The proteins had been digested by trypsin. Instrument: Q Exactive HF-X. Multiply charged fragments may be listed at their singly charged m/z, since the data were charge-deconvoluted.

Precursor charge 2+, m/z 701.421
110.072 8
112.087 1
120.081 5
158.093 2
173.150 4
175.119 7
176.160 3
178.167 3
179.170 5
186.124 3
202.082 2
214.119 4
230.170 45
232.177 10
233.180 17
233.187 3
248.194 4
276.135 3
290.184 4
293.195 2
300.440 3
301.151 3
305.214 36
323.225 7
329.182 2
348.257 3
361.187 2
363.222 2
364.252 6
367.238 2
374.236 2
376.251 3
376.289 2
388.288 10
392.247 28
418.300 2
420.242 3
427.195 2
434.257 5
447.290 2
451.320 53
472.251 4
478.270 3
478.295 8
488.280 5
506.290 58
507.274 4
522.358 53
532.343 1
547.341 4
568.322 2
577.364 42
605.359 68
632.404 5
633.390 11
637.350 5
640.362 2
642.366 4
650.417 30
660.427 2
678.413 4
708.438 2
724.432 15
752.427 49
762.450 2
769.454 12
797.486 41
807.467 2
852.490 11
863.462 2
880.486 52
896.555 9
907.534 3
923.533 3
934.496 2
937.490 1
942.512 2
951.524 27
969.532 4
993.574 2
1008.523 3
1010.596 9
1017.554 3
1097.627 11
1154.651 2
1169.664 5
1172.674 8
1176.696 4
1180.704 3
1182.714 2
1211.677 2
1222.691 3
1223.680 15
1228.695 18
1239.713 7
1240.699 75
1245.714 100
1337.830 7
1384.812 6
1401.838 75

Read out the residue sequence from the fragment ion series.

Precursor record: m/z 701.421 | charge 2+ | neutral mass 1400.827 Da.

The y series is read from the C-terminus and starts from water plus a proton (19.018):
y1 451.320: +432.302 = K(+304.21)
y2 522.358: +71.038 = A
y3 650.417: +128.059 = Q
y4 797.486: +147.069 = F
y5 896.555: +99.069 = V
y6 1010.596: +114.041 = N
Gap between the last y ion and the whole peptide (MH+): 391.24 = S with the terminal +304.21

We read the b series from the N-terminus, starting from a proton (1.007):
b1 392.247: +391.240 = S with the terminal +304.21
b2 506.290: +114.043 = N
b3 605.359: +99.069 = V
b4 752.427: +147.068 = F
b5 880.486: +128.059 = Q
b6 951.524: +71.038 = A
The gap from the last b ion to the whole peptide (MH+, less water) is 432.30, which corresponds to K(+304.21)

Record: peptide [TMTpro]-SNVFQAK[TMTpro], matched; mass 1400.827 Da, calculated.

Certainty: 99%
What each peak is:
- immonium F, 120.08
- internal NV-CO, 186.12
- internal NV, 214.12
- internal FQ, 276.14
- cleaved tag, 305.21
- internal NVF, 361.19
- a1, 364.25
- b1, 392.25
- y1, 451.32
- a2, 478.30
- b2-H2O, 488.28
- b2, 506.29
- y2, 522.36
- a3, 577.36
- b3, 605.36
- y3-H2O, 632.40
- y3-NH3, 633.39
- y3, 650.42
- a4, 724.43
- b4, 752.43
- y4, 797.49
- a5, 852.49
- b5-NH3, 863.46
- b5, 880.49
- y5, 896.56
- a6, 923.53
- b6-NH3, 934.50
- b6, 951.52
- y6-NH3, 993.57
- y6, 1010.60
- p, 1401.84